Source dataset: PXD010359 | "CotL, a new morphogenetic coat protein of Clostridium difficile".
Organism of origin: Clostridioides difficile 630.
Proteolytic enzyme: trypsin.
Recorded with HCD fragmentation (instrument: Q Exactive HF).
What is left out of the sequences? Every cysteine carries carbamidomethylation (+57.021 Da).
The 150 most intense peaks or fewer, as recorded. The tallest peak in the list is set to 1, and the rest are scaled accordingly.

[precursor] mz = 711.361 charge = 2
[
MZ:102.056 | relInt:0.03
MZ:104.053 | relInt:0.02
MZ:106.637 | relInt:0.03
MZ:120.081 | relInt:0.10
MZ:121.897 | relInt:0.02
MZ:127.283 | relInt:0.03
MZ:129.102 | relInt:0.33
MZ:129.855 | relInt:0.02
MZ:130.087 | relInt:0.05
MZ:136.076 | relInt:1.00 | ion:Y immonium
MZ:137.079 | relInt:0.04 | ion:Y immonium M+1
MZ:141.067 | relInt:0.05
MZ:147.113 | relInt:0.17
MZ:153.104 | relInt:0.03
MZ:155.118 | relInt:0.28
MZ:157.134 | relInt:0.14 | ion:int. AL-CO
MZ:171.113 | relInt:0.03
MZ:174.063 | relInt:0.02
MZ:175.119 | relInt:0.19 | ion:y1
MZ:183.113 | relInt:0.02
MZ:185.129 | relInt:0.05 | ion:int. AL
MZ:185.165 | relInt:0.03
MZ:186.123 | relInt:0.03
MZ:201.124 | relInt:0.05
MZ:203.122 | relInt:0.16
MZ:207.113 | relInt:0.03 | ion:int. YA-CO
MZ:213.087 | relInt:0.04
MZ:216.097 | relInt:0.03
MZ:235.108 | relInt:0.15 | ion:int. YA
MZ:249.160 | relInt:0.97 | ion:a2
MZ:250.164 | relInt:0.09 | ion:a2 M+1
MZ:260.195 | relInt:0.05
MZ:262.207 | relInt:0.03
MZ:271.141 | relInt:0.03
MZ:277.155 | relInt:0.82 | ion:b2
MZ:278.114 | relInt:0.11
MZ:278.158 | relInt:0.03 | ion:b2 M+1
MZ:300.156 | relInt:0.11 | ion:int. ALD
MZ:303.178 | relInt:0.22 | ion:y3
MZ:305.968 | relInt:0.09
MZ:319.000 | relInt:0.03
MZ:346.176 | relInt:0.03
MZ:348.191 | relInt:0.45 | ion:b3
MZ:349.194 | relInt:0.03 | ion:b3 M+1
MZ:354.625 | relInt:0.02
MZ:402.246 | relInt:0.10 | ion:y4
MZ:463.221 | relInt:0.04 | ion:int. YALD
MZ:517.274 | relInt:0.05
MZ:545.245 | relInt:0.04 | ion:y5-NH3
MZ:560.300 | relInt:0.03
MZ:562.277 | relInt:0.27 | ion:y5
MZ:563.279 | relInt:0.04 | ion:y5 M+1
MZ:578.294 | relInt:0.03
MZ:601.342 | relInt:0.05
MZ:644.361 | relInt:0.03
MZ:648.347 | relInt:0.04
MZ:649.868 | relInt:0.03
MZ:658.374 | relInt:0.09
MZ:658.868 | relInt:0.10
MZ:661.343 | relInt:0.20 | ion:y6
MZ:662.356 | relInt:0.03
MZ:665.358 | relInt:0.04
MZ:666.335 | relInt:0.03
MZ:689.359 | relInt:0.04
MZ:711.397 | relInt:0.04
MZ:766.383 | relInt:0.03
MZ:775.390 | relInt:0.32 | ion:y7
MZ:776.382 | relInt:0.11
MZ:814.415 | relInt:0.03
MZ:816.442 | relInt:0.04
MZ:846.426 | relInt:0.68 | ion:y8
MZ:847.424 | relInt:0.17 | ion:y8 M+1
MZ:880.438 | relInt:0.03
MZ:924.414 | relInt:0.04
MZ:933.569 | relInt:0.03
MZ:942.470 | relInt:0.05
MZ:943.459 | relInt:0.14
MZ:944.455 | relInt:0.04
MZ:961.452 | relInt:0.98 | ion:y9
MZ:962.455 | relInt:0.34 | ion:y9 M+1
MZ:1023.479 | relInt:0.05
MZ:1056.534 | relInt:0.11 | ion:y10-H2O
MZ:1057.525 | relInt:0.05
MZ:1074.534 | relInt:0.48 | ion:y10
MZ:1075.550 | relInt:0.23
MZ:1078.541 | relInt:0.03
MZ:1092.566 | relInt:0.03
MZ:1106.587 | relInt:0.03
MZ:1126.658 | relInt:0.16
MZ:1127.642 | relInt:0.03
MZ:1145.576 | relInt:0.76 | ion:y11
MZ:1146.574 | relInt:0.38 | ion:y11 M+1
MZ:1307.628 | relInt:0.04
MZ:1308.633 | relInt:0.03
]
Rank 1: LYALDANVCVGAR
Reliability: confident
Modifications: only the fixed ones | Chemical formula: C61H100N18O19S | Calculated monoisotopic mass: 1420.7133 Da | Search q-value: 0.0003 | Protein match: Dipicolinate synthase subunit A (spoVFA, Q184G1) | Location: 171-183 | Taxon: Clostridioides difficile | Order not shown by the fragments: L1-Y2, G11-A12